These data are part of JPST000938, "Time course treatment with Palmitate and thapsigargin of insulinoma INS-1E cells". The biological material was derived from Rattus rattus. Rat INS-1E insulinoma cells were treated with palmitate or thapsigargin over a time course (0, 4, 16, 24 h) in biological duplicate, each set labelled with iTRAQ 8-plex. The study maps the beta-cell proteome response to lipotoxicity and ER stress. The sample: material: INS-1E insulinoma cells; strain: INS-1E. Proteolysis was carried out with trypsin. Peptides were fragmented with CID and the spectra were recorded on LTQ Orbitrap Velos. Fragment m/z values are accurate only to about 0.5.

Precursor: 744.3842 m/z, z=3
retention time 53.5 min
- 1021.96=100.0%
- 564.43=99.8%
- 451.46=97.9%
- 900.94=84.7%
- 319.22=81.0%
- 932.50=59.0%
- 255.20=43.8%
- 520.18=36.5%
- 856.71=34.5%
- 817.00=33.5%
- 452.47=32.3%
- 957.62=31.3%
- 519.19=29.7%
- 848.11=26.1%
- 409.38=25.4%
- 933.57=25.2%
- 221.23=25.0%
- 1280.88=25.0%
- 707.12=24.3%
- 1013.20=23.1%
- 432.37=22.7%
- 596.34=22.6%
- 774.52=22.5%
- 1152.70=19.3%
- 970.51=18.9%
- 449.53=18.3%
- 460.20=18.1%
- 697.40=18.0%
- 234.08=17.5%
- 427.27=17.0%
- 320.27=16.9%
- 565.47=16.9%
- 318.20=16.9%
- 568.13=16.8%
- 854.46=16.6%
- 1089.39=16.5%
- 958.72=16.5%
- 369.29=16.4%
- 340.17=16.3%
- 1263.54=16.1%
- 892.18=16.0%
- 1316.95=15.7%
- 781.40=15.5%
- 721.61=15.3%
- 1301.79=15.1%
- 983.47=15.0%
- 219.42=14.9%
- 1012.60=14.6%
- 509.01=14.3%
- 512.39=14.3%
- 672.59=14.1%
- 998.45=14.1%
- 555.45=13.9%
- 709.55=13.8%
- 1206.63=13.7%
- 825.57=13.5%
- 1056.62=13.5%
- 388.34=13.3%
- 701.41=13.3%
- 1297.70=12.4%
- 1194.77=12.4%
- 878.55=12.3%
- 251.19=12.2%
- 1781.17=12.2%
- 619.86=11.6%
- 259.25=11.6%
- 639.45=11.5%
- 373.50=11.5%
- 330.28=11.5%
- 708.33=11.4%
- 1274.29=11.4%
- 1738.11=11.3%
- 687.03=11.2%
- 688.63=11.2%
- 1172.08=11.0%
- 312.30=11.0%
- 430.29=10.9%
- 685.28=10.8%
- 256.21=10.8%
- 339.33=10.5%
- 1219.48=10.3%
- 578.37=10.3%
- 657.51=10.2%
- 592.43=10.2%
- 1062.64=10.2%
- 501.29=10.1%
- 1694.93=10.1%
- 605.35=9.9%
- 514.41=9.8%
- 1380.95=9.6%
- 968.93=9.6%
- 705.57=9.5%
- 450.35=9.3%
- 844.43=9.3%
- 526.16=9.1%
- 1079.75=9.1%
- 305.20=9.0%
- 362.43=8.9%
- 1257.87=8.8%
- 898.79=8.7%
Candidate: [Acetyl]-M[Oxidation]ELSDANLQTLTEYLK[iTRAQ8plex]
Conf.: 99%
Precursor error: -1.7 ppm; Bonds covered: 11 of 15; Order not shown by the fragments: D5-A6, Q9-L11, E13-Y14
Fragment matches: b2 319.22, b3 432.37, y1 451.46, y1 iso1 452.47, b4-18 501.29, b4 519.19, y2 564.43, y2 iso1 565.47, b12^2+ 688.63, b6 705.57, y9^2+ 707.12, y3-18 709.55, y4 856.71, y13^2+ 900.94, b8 932.50, b8 iso1 933.57, y5 957.62, y5 iso1 958.72, y15^2+ 1021.96